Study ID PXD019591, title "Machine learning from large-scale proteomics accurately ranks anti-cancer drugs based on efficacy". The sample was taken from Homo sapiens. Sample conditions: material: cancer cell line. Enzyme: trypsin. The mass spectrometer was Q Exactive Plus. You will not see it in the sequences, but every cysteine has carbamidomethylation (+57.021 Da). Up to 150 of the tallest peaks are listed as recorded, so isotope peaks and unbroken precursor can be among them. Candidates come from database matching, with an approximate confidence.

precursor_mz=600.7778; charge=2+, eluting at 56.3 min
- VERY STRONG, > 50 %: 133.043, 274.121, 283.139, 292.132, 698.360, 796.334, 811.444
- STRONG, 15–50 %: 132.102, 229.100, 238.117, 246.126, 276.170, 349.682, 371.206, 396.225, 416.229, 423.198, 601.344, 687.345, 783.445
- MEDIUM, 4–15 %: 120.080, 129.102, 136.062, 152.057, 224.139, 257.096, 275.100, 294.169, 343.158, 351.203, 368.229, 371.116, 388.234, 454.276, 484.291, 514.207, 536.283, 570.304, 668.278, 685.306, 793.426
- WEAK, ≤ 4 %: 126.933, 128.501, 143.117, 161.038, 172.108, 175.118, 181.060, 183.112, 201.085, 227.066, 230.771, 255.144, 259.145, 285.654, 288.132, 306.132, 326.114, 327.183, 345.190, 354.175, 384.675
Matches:
1. KFS[Phospho]APGQLCI	very strong, 99%
Mods: phosphorylation on S3
Elemental formula: C50H82N13O17PS
Error: +0.0 ppm
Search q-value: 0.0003
Precursor neutral mass: 1199.541 Da
Matched peaks: 132.10 y1; 292.13 y2; 687.35 y6; 276.17 b2; 514.21 b4; 306.13 b5++; 668.28 b6; 796.33 b7; 274.12 y2-H2O; 259.15 b2-NH3; 345.19 b3-H3PO4; 416.23 b4-H3PO4; 570.30 b6-H3PO4; 285.65 b6-H3PO4++; 698.36 b7-H3PO4; 349.68 b7-H3PO4++; 811.44 b8-H3PO4; 283.14 int(PGQ); 354.18 int(APGQ); 396.23 int(PGQL); 120.08 imm F; 133.04 imm C(cam)